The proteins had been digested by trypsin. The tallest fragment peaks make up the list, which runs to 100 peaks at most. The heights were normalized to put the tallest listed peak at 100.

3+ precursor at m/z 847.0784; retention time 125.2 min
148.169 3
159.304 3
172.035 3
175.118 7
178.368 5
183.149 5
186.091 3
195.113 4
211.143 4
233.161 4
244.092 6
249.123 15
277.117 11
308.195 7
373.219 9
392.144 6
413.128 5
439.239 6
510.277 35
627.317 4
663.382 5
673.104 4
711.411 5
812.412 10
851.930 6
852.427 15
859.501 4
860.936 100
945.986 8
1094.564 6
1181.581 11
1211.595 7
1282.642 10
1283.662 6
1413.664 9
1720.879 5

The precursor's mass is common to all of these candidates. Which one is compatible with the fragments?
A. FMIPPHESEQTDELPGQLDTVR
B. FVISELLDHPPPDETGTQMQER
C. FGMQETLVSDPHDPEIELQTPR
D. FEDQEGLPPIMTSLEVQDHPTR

D, sequence FEDQEGLPPIMTSLEVQDHPTR.

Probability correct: 0.99
Peak assignments:
* 175.118 = y1
* 183.149 = int(LP-CO)
* 195.113 = int(PP)
* 211.143 = int(LP)
* 244.092 = int(DQ)
* 249.123 = a2
* 277.117 = b2
* 308.195 = int(LPP)
* 373.219 = y3
* 392.144 = b3
* 439.239 = int(PPIM)
* 510.277 = y4
* 627.317 = int(PPIMTS)
* 812.412 = y14²⁺
* 851.930 = y15-H2O²⁺
* 852.427 = y7
* 860.936 = y15²⁺
* 945.986 = y17²⁺
* 1094.564 = y9
* 1181.581 = y10
* 1282.642 = y11
* 1413.664 = y12
* 1720.879 = y15